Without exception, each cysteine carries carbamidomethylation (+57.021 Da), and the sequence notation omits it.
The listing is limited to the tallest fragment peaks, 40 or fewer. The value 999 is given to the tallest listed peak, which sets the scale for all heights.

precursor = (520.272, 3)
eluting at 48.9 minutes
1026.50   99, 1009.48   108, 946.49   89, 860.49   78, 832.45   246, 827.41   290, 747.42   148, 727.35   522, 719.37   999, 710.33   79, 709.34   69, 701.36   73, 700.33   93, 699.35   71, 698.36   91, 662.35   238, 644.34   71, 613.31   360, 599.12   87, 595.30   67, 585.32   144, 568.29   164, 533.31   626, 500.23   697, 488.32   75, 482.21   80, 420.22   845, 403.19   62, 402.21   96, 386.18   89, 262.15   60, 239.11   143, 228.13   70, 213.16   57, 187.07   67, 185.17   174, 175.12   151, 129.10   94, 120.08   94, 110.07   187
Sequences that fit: {"HTFNINLGEIGTSR": 0.99}
Mods: none
Molecular formula: C67H107N21O22
Monoisotopic mass: 1557.7900 Da
Intensity explained: 82%
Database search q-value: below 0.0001
Neutral mass: 1557.794 Da
What each peak is:
* 110.07 = Imm-H
* 120.08 = Imm-F
* 175.12 = y1+
* 187.07 = GE internal
* 228.13 = NI internal
* 239.11 = b2+
* 262.15 = y2+
* 386.18 = b3+
* 402.21 = y4-H2O+
* 403.19 = y4-NH3+
* 420.22 = y4+
* 482.21 = b4-H2O+
* 500.23 = b4+
* 533.31 = y5+
* 585.32 = a5+
* 595.30 = b5-H2O+
* 613.31 = b5+
* 644.34 = y6-H2O+
* 662.35 = y6+
* 701.36 = y7-H2O+
* 709.34 = b6-H2O+
* 710.33 = b6-NH3+
* 719.37 = y7+
* 727.35 = b6+
* 832.45 = y8+
* 946.49 = y9+
* 1009.48 = b9-NH3+
* 1026.50 = b9+

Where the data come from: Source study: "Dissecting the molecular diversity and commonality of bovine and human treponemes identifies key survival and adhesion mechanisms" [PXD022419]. Sample conditions: organism: Treponema phagedenis; material: cell pellet. Digestion of the proteins employed trypsin. The instrument used was Q Exactive.